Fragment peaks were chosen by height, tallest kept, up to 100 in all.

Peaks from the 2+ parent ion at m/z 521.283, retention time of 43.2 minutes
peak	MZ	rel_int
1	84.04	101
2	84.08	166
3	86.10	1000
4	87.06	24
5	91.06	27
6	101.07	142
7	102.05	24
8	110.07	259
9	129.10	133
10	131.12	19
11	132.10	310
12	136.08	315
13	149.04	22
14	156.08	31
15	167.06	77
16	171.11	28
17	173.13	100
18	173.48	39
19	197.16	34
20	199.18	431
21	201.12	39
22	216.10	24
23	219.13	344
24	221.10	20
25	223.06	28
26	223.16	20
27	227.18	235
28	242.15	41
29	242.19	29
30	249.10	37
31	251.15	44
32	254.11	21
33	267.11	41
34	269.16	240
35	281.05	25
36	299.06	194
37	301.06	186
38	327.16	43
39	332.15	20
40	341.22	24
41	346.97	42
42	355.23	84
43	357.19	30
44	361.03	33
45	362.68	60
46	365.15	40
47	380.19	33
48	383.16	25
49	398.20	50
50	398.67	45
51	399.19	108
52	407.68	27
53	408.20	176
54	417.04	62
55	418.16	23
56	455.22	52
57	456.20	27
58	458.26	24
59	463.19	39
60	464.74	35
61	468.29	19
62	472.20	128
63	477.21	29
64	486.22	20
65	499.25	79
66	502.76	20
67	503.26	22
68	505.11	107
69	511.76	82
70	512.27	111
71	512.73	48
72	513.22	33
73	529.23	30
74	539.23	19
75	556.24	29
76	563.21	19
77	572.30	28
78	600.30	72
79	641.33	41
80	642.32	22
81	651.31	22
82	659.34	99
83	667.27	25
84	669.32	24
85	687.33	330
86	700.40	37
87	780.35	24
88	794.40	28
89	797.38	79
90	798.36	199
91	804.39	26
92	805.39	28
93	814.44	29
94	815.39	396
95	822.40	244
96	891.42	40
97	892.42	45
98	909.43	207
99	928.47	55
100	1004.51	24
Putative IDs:
1. LLQSTTEHL (secure)
Intensity explained: 52% | Protein match: Myomegalin (PDE4DIP, Q5VU43) | Location: 2292-2300 | Protein's organism: Homo sapiens | Residues whose order the peaks leave open: none
Fragment ions: 84.04 immonium E-H2O | 86.10 immonium L/I | 101.07 immonium Q | 102.05 immonium E | 110.07 immonium H | 132.10 y1 | 199.18 a2 | 216.10 internal QS | 227.18 b2 | 242.15 internal LQ | 249.10 internal EH-H2O | 251.15 y2-H2O | 267.11 internal EH | 269.16 y2 | 355.23 b3 | 380.19 y3-H2O | 398.20 y3 | 399.19 y7-H2O++ | 408.20 y7++ | 464.74 y8++ | 499.25 y4 | 600.30 y5 | 669.32 y6-H2O | 687.33 y6 | 797.38 y7-H2O | 798.36 y7-NH3 | 815.39 y7 | 928.47 y8
Another precursor seems to contribute: KISENSYSL/2 at m/z 520.77, with 219.13 y2 | 242.19 b2 | 458.26 b4 | 572.30 b5 | 659.34 b6 | 822.40 b7 | 909.43 b8

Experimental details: The sample under study is from Homo sapiens. Conditions of this sample: run type: fraction series; strain: SK-N-MC expressing HLA-A*02:01; material: cells; health: Ewing sarcoma; treatment: interferon gamma; dose: 100 IU/mL; time: 24 h; extract: HLA class I peptides (bb7.2 immunoprecipitation); fraction: 5. Note that the peptides were measured with no protease digestion. The instrument was Orbitrap Fusion, and the fragmentation method was HCD.